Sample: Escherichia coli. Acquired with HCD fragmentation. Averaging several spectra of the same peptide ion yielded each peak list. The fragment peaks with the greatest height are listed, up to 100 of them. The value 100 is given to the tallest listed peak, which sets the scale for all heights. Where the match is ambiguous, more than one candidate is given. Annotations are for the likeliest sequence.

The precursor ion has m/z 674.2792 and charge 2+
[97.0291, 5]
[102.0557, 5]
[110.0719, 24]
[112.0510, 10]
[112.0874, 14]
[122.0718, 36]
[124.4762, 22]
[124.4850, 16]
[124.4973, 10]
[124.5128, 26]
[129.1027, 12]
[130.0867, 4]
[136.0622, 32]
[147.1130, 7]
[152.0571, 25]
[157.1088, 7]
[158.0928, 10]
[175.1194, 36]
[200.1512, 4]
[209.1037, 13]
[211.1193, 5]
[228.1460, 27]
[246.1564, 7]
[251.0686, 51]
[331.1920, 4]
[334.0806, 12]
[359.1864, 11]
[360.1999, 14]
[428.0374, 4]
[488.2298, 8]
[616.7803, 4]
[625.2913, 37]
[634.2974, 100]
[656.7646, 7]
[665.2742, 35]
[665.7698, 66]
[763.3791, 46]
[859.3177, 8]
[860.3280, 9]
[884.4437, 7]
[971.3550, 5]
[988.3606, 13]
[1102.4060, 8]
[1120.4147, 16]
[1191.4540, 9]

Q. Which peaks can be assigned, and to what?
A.
ion	m/z
precursor-NH3(2+)	665.7698
precursor-H3PO4(2+)	625.2913
y1	175.1194
precursor-H2O(2+)	665.2742
b2	228.1460
y9	1120.4147
y3	360.1999
R-NH3 immonium	112.0874
b8	988.3606
b3	359.1864
y1-NH3	158.0928
y10	1191.4540
y7	860.3280
b7	859.3177
b4	488.2298
b9	1102.4060
y1-H2O	157.1088
y2	246.1564
E immonium	102.0557
b2-NH3	211.1193
a2	200.1512
a3	331.1920

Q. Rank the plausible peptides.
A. RAMEY(ph)GAENAR (prob. 99%)